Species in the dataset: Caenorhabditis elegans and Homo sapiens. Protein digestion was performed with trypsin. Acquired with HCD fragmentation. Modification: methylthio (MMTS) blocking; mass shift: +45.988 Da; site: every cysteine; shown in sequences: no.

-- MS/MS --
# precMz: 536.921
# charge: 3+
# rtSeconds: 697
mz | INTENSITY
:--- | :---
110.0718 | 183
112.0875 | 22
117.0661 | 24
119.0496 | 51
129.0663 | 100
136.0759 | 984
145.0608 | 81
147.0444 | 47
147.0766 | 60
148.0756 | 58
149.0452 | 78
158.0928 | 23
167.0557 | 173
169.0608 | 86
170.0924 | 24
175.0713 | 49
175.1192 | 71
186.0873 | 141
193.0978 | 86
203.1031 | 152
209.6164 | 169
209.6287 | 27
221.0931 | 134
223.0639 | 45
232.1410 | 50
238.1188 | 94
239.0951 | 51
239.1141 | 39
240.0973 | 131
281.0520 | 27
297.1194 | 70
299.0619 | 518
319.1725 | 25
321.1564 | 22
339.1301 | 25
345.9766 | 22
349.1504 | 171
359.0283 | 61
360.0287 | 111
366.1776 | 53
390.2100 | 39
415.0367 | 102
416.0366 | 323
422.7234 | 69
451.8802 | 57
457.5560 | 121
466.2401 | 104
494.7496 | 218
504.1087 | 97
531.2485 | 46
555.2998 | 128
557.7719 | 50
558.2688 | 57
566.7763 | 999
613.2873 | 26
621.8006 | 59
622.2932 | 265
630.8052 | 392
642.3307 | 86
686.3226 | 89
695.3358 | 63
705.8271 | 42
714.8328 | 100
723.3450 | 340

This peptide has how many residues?
Number of residues: 16.

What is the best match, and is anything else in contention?
#1 YGQQGSGSGQSPSRGR [confident]

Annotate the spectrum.
112.0875 [imm R-NH3], 117.0661 [int. GS-CO], 136.0759 [imm Y], 145.0608 [int. GS], 158.0928 [y1-NH3], 175.1192 [y1], 186.0873 [int. GQ], 193.0978 [a2], 221.0931 [b2], 232.1410 [y2], 321.1564 [a3], 349.1504 [b3], 422.7234 [y8(2+)], 466.2401 [y9(2+)], 494.7496 [y10(2+)], 531.2485 [p-NH3(3+)], 555.2998 [y5-NH3], 557.7719 [y12-H2O(2+)], 558.2688 [y12-NH3(2+)], 566.7763 [y12(2+)], 621.8006 [y13-H2O(2+)], 622.2932 [y13-NH3(2+)], 630.8052 [y13(2+)], 642.3307 [y6-NH3], 686.3226 [y14-NH3(2+)], 714.8328 [y15-NH3(2+)], 723.3450 [y15(2+)]

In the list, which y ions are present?
y1, y2, y8, y9, y10, y12, y13 and y15.

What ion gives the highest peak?
The ion y12(2+) gives the peak at m/z 566.7763; it corresponds to the last 12 residues (GSGSGQSPSRGR), charge 2+.